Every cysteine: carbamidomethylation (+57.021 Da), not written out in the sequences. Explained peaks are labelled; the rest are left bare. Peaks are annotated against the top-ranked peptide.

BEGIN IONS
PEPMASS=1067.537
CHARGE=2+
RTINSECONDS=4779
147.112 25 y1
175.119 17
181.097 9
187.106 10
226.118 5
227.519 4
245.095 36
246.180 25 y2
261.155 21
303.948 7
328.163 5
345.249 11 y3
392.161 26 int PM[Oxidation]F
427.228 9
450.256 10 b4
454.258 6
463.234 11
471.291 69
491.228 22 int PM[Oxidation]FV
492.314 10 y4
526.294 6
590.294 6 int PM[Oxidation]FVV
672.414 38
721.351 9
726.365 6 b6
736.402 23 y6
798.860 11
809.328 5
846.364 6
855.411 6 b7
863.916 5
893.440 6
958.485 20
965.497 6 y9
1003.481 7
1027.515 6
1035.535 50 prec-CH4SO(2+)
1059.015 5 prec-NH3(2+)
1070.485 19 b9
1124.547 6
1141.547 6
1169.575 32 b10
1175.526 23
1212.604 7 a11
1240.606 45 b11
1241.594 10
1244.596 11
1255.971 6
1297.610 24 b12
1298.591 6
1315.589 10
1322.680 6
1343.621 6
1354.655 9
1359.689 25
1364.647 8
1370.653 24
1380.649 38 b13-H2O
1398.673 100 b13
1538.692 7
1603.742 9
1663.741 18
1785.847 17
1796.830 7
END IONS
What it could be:
1. RGHVFEESQVAGTPM[Oxidation]FVVK: 99%
Mods: oxidation on M15
Elemental formula: C95H148N26O28S
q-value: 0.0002
Protein: Elongation factor 2 (EEF2, P13639)
Species: Homo sapiens
Observed mass: 2133.059 Da

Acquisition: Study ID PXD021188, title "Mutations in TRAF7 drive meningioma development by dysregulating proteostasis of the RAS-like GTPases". Sample species: Homo sapiens. Conditions of this sample: material: primary meningeal cells; extract: tryptic digest, total proteome. Protease for the digest: trypsin. Acquisition was done on Q Exactive HF.